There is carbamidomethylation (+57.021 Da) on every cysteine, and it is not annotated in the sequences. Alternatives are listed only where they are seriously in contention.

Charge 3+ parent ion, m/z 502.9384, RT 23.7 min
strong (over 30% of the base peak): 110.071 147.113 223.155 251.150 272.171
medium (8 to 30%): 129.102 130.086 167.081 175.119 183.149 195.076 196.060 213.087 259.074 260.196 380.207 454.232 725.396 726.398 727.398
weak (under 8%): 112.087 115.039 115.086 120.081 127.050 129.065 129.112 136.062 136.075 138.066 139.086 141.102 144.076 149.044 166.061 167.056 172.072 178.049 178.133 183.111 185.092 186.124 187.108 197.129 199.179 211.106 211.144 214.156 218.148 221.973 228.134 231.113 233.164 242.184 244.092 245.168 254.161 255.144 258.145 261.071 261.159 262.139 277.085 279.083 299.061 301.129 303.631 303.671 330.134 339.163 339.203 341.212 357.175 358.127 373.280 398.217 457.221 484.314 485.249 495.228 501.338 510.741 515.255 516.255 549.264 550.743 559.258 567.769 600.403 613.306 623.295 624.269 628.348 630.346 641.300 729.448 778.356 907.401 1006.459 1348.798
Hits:
- NGERPSHEVQIIK	99%
PTMs: none; Molecular formula: C64H107N21O21; Monoisotopic mass: 1505.7950 Da; Error: -1.1 ppm; Intensity explained: 25%; Bond coverage: 8 of 12; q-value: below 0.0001; Taxon: Homo sapiens
Annotation: 110.071 is immonium H, 112.087 is immonium R-NH3, 129.102 is y1-H2O, 129.112 is immonium R, 130.086 is y1-NH3, 144.076 is a2, 147.113 is y1, 172.072 is b2, 242.184 is y2-H2O, 260.196 is y2, 339.163 is int(EVQ-H2O), 357.175 is int(EVQ), 373.280 is y3, 484.314 is y4-NH3, 495.228 is b9-NH3++, 501.338 is y4, 559.258 is b10-NH3++, 567.769 is b10++, 600.403 is y5, 613.306 is a6, 623.295 is b6-H2O, 624.269 is b6-NH3, 641.300 is b6, 729.448 is y6, 778.356 is b7, 907.401 is b8, 1006.459 is b9

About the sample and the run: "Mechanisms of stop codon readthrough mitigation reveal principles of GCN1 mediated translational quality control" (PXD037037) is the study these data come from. Organisms in this study: Caenorhabditis elegans and Homo sapiens. Proteolysis was carried out with trypsin. MS/MS on Q Exactive HF, fragmentation by HCD.